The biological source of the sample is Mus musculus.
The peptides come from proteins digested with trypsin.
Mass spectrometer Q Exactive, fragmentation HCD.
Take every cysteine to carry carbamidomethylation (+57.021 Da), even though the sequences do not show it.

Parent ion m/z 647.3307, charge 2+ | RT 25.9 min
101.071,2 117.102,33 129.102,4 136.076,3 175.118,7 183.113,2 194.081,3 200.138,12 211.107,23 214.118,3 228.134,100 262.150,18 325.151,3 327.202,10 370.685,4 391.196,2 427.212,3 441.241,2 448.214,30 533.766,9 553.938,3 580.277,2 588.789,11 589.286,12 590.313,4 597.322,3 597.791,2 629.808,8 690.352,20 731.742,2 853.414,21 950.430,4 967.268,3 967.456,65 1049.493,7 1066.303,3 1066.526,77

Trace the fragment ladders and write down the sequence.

The neutral mass of the precursor (m/z 647.3307, 2+) is 1292.647 Da.

Stepping through the y ions from the C-terminus, beginning from water plus a proton (19.018):
y1 175.118: +156.100 = R
y2 262.150: +87.032 = S
y3 391.196: +129.046 = E
y4 448.214: +57.018 = G
y? 690.352: +242.138 = possibly E + L/I, or K + N (order not shown)
y? 853.414: +163.062 = Y
y? 967.456: +114.042 = N
y? 1066.526: +99.070 = V
Beyond the last y ion, up to the whole peptide (MH+): 227.13 = possibly A + R, or L/I + N, or Q + V (order not shown)

b ions, from the N-terminus, starting at a proton (1.007):
b2 228.134: +227.127 = possibly A + R, or L/I + N, or Q + V (order not shown)
b3 327.202: +99.068 = V
b4 441.241: +114.039 = N

From these steps alone: (227.127 Da)VNY(242.138 Da)GESR.

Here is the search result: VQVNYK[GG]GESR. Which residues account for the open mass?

227.127 = VQ (calculated 227.127)
242.138 = K[GG] (calculated 242.138)
The peptide's calculated mass is 1292.647 Da.

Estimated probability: 99%
What each peak is: Imm-Q = 101.071 | Imm-Y = 136.076 | y1 = 175.118 | a2 = 200.138 | b2-NH3 = 211.107 | int(VN) = 214.118 | b2 = 228.134 | y2 = 262.150 | b3 = 327.202 | y3 = 391.196 | y6^2 = 427.212 | b4 = 441.241 | y4 = 448.214 | y8^2 = 533.766 | y9-H2O^2 = 588.789 | y9-NH3^2 = 589.286 | y9^2 = 597.791 | y5 = 690.352 | y6 = 853.414 | y7-NH3 = 950.430 | y7 = 967.456 | y8-NH3 = 1049.493 | y8 = 1066.526